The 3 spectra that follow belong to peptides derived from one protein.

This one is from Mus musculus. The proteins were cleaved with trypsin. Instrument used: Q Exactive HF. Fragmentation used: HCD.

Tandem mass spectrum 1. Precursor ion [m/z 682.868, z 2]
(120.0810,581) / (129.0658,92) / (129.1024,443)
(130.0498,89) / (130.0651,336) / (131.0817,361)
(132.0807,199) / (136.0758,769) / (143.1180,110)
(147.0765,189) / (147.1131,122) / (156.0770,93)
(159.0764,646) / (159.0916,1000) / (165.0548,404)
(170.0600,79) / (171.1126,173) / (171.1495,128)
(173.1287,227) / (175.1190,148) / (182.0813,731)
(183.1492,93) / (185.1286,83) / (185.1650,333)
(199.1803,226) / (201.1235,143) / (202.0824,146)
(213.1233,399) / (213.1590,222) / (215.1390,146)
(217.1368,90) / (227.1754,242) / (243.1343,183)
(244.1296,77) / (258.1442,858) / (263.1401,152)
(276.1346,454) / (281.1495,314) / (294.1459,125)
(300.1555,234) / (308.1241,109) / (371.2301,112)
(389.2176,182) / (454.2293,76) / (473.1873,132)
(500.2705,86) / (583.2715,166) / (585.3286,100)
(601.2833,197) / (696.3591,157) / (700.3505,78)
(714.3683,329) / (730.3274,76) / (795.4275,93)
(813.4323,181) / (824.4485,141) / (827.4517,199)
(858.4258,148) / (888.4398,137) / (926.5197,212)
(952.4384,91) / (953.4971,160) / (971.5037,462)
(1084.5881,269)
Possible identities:
- SAVLEDDKLLVY (99%)
Identified fragments:
ion	m/z
y1	182.08
y2	281.15
b2	159.08
b3	258.14
b4	371.23
b5	500.27
b7	730.33
b8	858.43
b9	971.50
b10	1084.59
y2-H2O	263.14
b9-H2O	953.50
a2	131.08
int(LEDD)	473.19
immonium Y	136.08

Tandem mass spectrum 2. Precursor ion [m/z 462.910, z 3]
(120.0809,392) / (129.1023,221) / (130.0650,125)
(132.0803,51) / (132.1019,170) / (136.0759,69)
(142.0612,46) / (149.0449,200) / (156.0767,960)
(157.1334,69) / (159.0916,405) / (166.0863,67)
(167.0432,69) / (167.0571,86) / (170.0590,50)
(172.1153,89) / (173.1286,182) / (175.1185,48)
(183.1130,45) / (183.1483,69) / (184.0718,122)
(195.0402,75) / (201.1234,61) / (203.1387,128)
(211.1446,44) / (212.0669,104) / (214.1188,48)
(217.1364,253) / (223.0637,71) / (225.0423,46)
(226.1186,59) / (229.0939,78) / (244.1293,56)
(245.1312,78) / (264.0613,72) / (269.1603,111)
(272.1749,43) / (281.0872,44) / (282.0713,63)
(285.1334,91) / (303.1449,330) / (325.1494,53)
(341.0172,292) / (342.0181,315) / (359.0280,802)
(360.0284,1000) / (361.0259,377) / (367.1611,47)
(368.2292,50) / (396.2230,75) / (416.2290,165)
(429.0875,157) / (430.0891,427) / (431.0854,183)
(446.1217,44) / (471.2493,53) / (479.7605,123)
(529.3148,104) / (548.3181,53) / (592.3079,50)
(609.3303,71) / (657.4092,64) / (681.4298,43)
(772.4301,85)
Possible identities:
- NNSLWDKLIFH (99%)
Identified fragments:
ion	m/z
y1	156.08
y2	303.14
y3	416.23
y4	529.31
y5	657.41
y6	772.43
y7++	479.76
b2	229.09
y2-H2O	285.13
y7-NH3++	471.25
b2-NH3	212.07
immonium F	120.08
immonium W	159.09

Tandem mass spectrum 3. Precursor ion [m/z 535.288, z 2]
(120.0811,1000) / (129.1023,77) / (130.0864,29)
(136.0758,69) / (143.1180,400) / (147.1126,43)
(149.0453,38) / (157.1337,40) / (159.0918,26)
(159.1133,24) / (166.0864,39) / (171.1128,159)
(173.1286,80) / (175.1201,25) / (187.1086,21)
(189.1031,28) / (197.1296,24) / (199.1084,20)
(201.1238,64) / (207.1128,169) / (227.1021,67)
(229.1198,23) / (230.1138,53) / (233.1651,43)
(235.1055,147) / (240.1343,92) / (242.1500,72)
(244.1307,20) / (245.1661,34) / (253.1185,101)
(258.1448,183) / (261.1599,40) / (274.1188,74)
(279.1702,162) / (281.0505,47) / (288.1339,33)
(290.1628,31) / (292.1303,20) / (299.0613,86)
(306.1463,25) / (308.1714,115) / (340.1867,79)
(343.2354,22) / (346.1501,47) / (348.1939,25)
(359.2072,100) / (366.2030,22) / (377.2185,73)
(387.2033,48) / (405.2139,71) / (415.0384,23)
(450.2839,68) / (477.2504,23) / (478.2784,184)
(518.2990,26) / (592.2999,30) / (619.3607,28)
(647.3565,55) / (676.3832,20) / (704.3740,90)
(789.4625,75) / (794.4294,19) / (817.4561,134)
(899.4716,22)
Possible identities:
- GIAVHPELFS (95%)
Identified fragments:
ion	m/z
y2	253.12
y3	366.20
y5	592.30
y8	899.47
b2	171.11
b3	242.15
b5	478.28
b7	704.37
b8	817.46
y2-H2O	235.11
y3-H2O	348.19
a2	143.12
a5	450.28
a7	676.38
a8	789.46
int(PE-CO)	199.11
int(PE)	227.10
int(LF-CO)	233.17
int(LF)	261.16
int(AVH)	308.17
int(PEL)	340.19
immonium F	120.08

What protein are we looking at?
Long-chain-fatty-acid--CoA ligase 1 (Acsl1, P41216).

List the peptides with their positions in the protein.
SAVLEDDKLLVY (74-85), NNSLWDKLIFH (409-419), GIAVHPELFS (656-665).

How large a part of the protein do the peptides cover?
33/699 residues (5%).